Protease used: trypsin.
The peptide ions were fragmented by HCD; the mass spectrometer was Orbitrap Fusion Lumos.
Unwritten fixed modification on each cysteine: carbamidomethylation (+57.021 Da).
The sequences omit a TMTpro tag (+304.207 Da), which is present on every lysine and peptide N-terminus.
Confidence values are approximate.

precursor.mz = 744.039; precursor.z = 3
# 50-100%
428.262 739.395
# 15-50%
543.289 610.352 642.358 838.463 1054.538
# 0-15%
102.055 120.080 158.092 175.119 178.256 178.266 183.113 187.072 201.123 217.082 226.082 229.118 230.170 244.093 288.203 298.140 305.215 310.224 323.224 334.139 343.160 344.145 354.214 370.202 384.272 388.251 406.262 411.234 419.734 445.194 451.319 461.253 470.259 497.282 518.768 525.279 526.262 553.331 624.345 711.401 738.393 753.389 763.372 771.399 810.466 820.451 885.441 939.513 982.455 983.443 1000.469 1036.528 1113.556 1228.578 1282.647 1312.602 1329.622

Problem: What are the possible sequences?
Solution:
#1 TFGEVTDLDNEVNGM(+15.99)LR (confidence 99%)

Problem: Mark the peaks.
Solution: 102.055 is immonium E, 120.080 is immonium F, 158.092 is y_1-NH3, 175.119 is y_1, 183.113 is int(VT-H2O), 187.072 is int(GE), 201.123 is int(VT), 217.082 is int(TD), 226.082 is int(NE-H2O), 229.118 is int(EV), 244.093 is int(NE), 288.203 is y_2, 305.215 is intact tag, 334.139 is int(FGE), 343.160 is int(LDN), 344.145 is int(DLD), 406.262 is b_1, 428.262 is y_4-CH4SO, 445.194 is int(EVTD), 553.331 is b_2, 610.352 is b_3, 711.401 is a_4, 739.395 is b_4, 810.466 is a_5, 820.451 is b_5-H2O, 838.463 is b_5, 939.513 is b_6, 1036.528 is b_7-H2O, 1054.538 is b_7, 1282.647 is b_9